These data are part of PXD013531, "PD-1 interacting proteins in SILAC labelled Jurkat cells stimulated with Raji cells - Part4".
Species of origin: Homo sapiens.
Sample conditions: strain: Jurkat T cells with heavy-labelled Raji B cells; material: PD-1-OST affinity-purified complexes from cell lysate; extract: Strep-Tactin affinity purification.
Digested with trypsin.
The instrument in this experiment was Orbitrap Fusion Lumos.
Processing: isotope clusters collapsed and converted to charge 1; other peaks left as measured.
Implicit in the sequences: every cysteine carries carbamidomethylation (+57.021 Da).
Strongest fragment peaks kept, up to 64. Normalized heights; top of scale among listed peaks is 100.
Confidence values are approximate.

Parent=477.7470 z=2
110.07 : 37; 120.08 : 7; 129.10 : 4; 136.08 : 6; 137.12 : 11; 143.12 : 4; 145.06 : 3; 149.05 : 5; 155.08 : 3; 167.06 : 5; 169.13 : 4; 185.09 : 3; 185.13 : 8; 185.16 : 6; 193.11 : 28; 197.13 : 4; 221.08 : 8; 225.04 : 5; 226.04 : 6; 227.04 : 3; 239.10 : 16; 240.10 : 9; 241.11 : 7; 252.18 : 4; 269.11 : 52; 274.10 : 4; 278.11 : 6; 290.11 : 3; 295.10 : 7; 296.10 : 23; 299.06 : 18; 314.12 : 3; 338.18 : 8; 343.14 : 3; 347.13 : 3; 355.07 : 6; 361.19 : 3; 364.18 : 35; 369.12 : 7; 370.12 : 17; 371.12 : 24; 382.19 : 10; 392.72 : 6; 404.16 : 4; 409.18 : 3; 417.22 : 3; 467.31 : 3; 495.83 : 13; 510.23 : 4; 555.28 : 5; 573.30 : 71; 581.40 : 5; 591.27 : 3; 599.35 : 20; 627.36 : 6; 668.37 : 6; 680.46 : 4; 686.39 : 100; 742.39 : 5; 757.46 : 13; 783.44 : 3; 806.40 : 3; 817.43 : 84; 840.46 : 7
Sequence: HMLPSGFR[+10.0083]
P(correct): 95%
Theoretical neutral mass: 953.4781 Da | Mass error: +1.4 ppm | Backbone bonds with an ion: 4 of 7 | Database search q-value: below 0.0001 | Species: Homo sapiens | Order not shown by the fragments: P4-F7
Annotation: y1 (185.13), y5 (573.30), y6 (686.39), y7 (817.43), b2 (269.11), b3 (382.19), b3-H2O (364.18), a2 (241.11), SG internal (145.06), PS internal (185.09), Imm-H (110.07), Imm-F (120.08)